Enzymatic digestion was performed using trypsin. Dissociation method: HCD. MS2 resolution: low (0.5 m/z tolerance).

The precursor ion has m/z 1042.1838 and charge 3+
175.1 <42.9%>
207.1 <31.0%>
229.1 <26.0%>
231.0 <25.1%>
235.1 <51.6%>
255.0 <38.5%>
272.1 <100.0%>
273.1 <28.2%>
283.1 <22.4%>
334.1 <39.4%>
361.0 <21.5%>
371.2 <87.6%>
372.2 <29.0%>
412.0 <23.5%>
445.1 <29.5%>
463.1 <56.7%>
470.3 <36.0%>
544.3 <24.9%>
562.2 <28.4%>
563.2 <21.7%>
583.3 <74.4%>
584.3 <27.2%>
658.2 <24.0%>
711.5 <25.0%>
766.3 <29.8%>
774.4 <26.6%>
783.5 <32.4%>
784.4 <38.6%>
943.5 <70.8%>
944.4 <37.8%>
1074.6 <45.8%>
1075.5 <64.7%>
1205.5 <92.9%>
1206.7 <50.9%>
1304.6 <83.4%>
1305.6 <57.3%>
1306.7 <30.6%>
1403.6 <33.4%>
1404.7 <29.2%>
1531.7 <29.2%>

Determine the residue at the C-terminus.
R, arginine.

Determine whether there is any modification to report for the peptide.
Yes. Present: carbamidomethylation on C23.

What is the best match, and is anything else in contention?
SFVEVTEEGTEAAAATGAVVMMC(+57.02)SLIVVPR - confident, 99%

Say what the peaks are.
y1 = 175.1 | a2 = 207.1 | b2 = 235.1 | y2 = 272.1 | b3 = 334.1 | y3 = 371.2 | y3 iso1 = 372.2 | b4-H2O = 445.1 | b4 = 463.1 | y4 = 470.3 | b5-H2O = 544.3 | b5 = 562.2 | y5 = 583.3 | y5 iso1 = 584.3 | b14^2+ = 711.5 | b7-H2O = 774.4 | y7 = 783.5 | y8 = 943.5 | y8 iso1 = 944.4 | y9 = 1074.6 | y10 = 1205.5 | y10 iso1 = 1206.7 | y11 = 1304.6 | y11 iso1 = 1305.6 | y12 or b14-H2O = 1403.6 | y14 = 1531.7

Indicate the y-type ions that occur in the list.
y1, y2, y3, y4, y5, y7, y8, y9, y10, y11 and y14.